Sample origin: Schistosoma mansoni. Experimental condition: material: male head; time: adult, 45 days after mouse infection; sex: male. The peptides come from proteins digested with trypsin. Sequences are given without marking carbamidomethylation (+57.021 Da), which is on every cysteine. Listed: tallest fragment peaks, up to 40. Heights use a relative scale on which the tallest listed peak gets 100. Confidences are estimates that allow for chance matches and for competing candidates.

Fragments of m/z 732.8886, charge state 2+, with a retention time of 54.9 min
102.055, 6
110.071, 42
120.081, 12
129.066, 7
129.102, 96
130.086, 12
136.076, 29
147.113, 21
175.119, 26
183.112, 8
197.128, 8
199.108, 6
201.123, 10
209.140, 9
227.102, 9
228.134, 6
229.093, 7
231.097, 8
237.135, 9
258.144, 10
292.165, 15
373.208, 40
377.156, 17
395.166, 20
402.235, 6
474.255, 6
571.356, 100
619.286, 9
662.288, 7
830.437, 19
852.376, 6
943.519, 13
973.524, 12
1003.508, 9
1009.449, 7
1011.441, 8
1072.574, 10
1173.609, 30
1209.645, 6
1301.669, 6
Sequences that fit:
* YKTELSGDPVISR 98%
Molecular formula: C64H105N17O22 | Calculated monoisotopic mass: 1463.7620 Da | Precursor mass error: +0.4 ppm | Explained intensity: 36% | Bonds covered: 5 of 12 | Protein: 26S proteasome subunit S9, putative (A0A3Q0KGQ2) | Location: 302-314 | Observed mass: 1463.763 Da
Assigned peaks:
| m/z | ion |
|---|---|
| 571.356 | y5 |
| 1173.609 | y11 |
| 136.076 | imm Y |
| 175.119 | y1 |
| 830.437 | y8 |
| 292.165 | b2 |
| 943.519 | y9 |
| 258.144 | int. LSG |
| 102.055 | imm E |
Apparently also in the isolation window: EQHVADISLTPEK, 2+, precursor 733.88. Ions: y1 147.113, y3 373.208, b3 395.166, y4 474.255, y9 973.524, y11 1209.645